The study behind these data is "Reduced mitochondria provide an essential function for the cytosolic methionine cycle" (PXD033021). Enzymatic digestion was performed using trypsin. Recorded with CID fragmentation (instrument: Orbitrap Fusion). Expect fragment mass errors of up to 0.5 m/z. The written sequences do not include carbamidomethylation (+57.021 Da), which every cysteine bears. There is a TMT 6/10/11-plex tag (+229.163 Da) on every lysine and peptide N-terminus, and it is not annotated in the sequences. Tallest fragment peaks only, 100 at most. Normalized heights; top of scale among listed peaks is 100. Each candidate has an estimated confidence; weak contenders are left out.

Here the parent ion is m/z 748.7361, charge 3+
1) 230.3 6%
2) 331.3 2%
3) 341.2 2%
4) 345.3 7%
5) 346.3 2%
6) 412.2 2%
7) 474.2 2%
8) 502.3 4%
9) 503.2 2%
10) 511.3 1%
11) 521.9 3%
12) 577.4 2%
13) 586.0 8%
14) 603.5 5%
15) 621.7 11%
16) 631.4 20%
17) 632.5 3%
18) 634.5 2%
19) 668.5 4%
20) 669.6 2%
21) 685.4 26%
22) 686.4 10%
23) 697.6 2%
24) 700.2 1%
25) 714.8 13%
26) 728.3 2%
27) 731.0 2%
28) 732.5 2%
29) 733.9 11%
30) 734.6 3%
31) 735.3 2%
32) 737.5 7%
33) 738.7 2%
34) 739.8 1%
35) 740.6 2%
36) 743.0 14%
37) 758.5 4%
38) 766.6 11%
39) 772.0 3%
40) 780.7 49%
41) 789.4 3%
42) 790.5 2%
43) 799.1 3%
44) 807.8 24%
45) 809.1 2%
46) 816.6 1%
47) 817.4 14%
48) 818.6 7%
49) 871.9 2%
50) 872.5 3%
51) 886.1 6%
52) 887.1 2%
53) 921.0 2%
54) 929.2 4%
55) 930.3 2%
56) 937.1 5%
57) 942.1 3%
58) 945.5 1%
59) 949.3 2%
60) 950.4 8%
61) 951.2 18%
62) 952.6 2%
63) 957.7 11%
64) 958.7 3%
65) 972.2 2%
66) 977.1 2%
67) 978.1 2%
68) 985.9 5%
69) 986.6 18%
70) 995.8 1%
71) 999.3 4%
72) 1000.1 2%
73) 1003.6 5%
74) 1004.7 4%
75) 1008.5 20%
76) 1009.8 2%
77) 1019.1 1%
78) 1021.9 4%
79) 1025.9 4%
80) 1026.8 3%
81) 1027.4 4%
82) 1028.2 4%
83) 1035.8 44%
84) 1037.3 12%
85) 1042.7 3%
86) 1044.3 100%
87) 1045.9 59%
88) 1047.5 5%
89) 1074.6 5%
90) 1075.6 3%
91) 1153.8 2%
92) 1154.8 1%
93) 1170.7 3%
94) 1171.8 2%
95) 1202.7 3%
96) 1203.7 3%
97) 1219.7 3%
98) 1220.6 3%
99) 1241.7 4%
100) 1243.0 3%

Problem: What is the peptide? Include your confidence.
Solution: TGNEWWAQKPNEAVR
Estimated confidence: 99%

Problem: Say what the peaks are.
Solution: 345.3 (y3), 502.3 (b3), 503.2 (b3 M+1), 521.9 (y7^2+), 586.0 (y8^2+), 621.7 (y9^2+), 631.4 (b4), 632.5 (b4 M+1), 685.4 (y6), 686.4 (y6 M+1), 714.8 (y10^2+), 743.0 (prec-H2O^3+), 780.7 (b9^2+), 807.8 (y11^2+), 817.4 (b5), 818.6 (b5 M+1), 886.1 (b11^2+), 929.2 (y13^2+), 957.7 (y14^2+), 1003.6 (b6), 1035.8 (b14^2+), 1042.7 (y7), 1074.6 (b7), 1075.6 (b7 M+1), 1170.7 (y8), 1171.8 (y8 M+1), 1202.7 (b8), 1203.7 (b8 M+1), 1241.7 (y9)

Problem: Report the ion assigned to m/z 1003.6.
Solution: The peak at m/z 1003.6 is assigned to b6, which represents the first 6 residues (TGNEWW), charge 1+.

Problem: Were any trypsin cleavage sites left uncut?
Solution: Missed cleavages: none.